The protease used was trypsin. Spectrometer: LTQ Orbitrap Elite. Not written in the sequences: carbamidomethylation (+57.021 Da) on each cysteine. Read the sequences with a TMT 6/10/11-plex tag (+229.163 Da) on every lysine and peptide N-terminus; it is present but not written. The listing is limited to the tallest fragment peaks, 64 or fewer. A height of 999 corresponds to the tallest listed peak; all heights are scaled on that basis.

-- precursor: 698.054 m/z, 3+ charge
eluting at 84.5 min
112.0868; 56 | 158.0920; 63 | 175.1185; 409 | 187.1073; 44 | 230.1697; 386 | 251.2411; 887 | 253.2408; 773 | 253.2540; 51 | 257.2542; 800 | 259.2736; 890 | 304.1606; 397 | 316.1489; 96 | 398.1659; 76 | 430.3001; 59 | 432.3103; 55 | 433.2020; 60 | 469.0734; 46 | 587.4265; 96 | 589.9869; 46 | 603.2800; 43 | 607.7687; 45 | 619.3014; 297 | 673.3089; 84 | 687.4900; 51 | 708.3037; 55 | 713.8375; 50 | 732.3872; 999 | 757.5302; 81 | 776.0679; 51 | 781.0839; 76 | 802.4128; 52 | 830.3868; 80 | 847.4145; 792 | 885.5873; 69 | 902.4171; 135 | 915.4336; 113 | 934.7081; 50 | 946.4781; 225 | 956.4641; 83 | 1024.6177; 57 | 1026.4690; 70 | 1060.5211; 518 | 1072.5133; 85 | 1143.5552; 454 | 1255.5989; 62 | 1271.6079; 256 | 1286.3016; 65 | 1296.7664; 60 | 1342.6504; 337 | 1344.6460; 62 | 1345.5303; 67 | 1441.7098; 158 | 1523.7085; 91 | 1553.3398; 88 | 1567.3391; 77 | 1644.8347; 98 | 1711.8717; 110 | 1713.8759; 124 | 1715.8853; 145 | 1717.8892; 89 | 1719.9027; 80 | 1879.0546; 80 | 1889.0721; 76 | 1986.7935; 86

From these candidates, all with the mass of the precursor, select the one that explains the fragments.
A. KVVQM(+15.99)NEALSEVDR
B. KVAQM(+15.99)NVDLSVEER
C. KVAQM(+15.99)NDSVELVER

B, KVAQM(+15.99)NVDLSVEER.

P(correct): 0.99
Labelled peaks: 112.0868 Imm-R-NH3 | 158.0920 y1-NH3 | 175.1185 y1 | 230.1697 cleaved tag | 304.1606 y2 | 316.1489 int DLS | 433.2020 y3 | 587.4265 b1 | 619.3014 y5 | 732.3872 y6 | 757.5302 b3 | 830.3868 y7-NH3 | 847.4145 y7 | 885.5873 b4 | 946.4781 y8 | 1060.5211 y9 | 1143.5552 y10-CH4SO | 1296.7664 b8-CH4SO | 1342.6504 y12-CH4SO